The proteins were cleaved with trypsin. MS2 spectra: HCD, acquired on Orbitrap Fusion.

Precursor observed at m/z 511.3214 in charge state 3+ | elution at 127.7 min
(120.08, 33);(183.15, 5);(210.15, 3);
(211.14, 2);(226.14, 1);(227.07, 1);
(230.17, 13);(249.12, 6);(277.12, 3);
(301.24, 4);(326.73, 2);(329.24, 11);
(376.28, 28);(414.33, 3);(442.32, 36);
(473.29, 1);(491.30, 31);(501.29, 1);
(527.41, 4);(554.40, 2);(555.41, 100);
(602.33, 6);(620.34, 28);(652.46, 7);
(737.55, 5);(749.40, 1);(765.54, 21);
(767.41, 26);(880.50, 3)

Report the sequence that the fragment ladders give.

The precursor has m/z 511.3214 and charge 3+, which gives a neutral mass of 1530.942 Da.

y series read C-terminus first; origin at water plus a proton (19.018):
y1 376.28: +357.26 = K(+229.16)
y2 491.30: +115.02 = D
y3 620.34: +129.04 = E
y4 767.41: +147.07 = F
y5 880.50: +113.09 = L/I
Interval from the last y ion to the full peptide (MH+): 651.45 = unidentified residues

Here is the b series, read from the N-terminus and starting from a proton (1.007):
b1 329.24: +328.23 = V with the terminal +229.16
b2 442.32: +113.08 = L/I
b3 555.41: +113.09 = L/I
b4 652.46: +97.05 = P
b5 765.54: +113.08 = L/I

We match the spectrum to [TMT6plex]-VLLPIFEDK[TMT6plex], calculated mass 1530.943 Da. These steps cannot tell L from I.

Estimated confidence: confident
Peak assignments:
mz,ion
376.28,y1 +K[TMT6plex]
491.30,y2 +D
620.34,y3 +E
767.41,y4 +F
880.50,y5 +I
329.24,b1 +[TMT6plex]-V
442.32,b2 +L
555.41,b3 +L
652.46,b4 +P
765.54,b5 +I
473.29,y2-H2O
602.33,y3-H2O
749.40,y4-H2O
301.24,a1
414.33,a2
527.41,a3
737.55,a5
183.15,int LP-CO
211.14,int LP
249.12,int FE-CO
277.12,int FE
120.08,imm F
230.17,tag ion